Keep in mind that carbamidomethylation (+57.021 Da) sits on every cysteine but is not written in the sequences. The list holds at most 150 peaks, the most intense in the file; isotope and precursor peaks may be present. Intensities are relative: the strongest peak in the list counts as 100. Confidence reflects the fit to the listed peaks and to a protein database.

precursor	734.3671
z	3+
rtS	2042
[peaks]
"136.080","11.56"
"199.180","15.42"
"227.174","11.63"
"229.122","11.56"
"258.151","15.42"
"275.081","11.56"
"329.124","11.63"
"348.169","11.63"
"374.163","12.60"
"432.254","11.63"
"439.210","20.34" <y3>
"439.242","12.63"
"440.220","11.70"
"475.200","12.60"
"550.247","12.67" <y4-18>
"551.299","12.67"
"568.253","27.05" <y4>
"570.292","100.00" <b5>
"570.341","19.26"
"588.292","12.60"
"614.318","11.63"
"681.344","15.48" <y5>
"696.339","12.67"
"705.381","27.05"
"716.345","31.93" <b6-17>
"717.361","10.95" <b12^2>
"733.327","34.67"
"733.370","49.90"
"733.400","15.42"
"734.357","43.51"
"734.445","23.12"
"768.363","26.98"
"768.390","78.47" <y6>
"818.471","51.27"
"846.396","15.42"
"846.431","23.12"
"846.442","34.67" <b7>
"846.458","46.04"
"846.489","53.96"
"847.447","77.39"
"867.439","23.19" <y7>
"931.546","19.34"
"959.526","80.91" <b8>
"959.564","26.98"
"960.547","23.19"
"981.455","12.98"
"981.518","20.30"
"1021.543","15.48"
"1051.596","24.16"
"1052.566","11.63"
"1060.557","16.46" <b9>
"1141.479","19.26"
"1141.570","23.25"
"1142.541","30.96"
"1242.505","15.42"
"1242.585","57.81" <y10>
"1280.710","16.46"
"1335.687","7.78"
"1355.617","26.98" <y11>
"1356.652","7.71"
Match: RVENAYILTCNVSLEYEK
Assignment confidence: 90%
Modified residues: only the fixed ones
Molecular formula: C96H153N25O32S
Share of listed intensity explained: 35%
Bond coverage: 9 of 17
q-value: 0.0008

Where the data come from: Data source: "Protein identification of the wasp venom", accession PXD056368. Venom sacs from female wasps homogenised in ammonium bicarbonate, acetone-precipitated, reduced and alkylated, separated by SDS-PAGE, in-gel trypsin digestion; nanoLC (Eksigent ultra2D) on a TripleTOF 5600 with Nanospray III source. Recorded for this sample: organism: Vespa mandarinia; material: venom sac (female wasp); extract: acetone-precipitated protein, SDS-PAGE in-gel tryptic digest. Proteins were digested with trypsin. The peptides were measured on TripleTOF 5600+.